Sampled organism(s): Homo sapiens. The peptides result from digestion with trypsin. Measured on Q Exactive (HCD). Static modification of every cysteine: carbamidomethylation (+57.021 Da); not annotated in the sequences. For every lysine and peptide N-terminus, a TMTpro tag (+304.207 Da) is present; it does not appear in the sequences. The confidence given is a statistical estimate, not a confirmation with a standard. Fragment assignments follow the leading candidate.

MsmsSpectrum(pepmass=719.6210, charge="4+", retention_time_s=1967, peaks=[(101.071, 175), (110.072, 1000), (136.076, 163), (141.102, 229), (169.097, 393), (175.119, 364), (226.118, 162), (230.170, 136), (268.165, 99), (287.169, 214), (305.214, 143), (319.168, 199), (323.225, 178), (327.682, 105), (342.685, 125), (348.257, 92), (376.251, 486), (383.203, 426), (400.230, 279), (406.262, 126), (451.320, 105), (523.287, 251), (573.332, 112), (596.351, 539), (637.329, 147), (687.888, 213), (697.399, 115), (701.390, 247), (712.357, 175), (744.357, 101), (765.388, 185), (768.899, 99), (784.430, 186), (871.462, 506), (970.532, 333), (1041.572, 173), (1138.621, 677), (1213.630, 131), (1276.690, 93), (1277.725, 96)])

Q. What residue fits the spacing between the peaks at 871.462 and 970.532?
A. The gap is 99.070, which matches valine (V), residue mass 99.068.

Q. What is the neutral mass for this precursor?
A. The m/z less the proton mass (1.00728), all multiplied by 4, is 2874.455 Da.

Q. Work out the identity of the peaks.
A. 175.119 -> y1+ +R; 400.230 -> y3+ +PQ; 596.351 -> y5+ +PV; 697.399 -> y6+ +T; 784.430 -> y7+ +S; 871.462 -> y8+ +S; 970.532 -> y9+ +V; 1041.572 -> y10+ +A; 1138.621 -> y11+ +P; 376.251 -> b1+ +A; 523.287 -> b2+ +M(ox); 637.329 -> b3+ +N; 765.388 -> b4+ +Q; 744.357 -> b10++; 383.203 -> y3-NH3+; 573.332 -> b3-CH4SO+; 701.390 -> b4-CH4SO+; 348.257 -> a1+; 141.102 -> int(PA-CO); 169.097 -> int(PA); 226.118 -> int(QP); 268.165 -> int(PAV); 101.071 -> Q immonium; 110.072 -> H immonium; 305.214 -> intact tag

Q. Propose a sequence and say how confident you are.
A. AM(ox)NQPLNHM(ox)NLHPAVSSTPVPQR 0.99

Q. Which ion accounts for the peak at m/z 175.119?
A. What appears at m/z 175.119 is y1+, namely the last residue (R), charge 1+.